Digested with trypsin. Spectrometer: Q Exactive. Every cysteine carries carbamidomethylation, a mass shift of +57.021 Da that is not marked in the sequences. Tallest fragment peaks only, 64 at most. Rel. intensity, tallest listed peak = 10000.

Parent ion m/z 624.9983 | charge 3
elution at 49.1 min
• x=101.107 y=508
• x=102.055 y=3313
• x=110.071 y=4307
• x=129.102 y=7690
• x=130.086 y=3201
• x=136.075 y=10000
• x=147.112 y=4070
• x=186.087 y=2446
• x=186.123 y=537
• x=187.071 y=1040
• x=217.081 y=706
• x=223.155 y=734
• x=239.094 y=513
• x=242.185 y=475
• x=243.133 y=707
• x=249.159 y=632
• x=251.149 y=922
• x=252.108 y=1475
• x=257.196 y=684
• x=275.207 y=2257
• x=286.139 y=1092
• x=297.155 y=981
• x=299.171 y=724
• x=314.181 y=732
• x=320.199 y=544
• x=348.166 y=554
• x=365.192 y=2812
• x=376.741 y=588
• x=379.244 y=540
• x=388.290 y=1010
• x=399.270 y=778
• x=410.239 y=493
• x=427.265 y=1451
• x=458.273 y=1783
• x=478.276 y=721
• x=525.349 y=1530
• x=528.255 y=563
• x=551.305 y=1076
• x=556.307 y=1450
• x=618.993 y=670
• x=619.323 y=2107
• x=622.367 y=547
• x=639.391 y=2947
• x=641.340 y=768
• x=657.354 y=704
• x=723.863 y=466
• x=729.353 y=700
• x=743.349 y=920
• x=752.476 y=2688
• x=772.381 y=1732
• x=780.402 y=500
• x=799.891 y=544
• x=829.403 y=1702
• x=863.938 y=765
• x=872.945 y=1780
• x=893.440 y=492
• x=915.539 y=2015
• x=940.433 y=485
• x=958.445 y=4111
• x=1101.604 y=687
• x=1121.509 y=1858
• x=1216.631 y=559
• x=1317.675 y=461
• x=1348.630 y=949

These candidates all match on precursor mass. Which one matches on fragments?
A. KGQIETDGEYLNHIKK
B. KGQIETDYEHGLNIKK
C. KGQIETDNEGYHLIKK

KGQIETDGEYLNHIKK, choice A. Matches among the b and y ions: 30 for A, 19 for B and 19 for C.

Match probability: 99%
Annotated peaks:
- y1, 147.112
- y2, 275.207
- y3, 388.290
- y4, 525.349
- y5, 639.391
- y5^2, 320.199
- y6, 752.476
- y6^2, 376.741
- y7, 915.539
- y7^2, 458.273
- y9, 1101.604
- y9^2, 551.305
- y10, 1216.631
- y11, 1317.675
- y12^2, 723.863
- y13^2, 780.402
- y15^2, 872.945
- b2, 186.123
- b3, 314.181
- b4, 427.265
- b5, 556.307
- b6, 657.354
- b7, 772.381
- b8, 829.403
- b9, 958.445
- b10, 1121.509
- b12, 1348.630
- b13^2, 743.349
- b14^2, 799.891
- b15^2, 863.938
- y1-H2O, 129.102
- y1-NH3, 130.086
- y2-H2O, 257.196
- y5-NH3, 622.367
- b3-NH3, 297.155
- b4-NH3, 410.239
- b9-H2O, 940.433
- a1, 101.107
- a4, 399.270
- parent-H2O^3, 618.993
- parent-NH3^3, 619.323
- int. GQ, 186.087
- int. GE, 187.071
- int. TD, 217.081
- int. HI-CO, 223.155
- int. IK, 242.185
- int. IE, 243.133
- int. HI, 251.149
- int. NH, 252.108
- int. GQI, 299.171
- int. LNH, 365.192
- int. HIK, 379.244
- int. LNHI, 478.276
- int. YLNH, 528.255
- Imm-E, 102.055
- Imm-H, 110.071
- Imm-Y, 136.075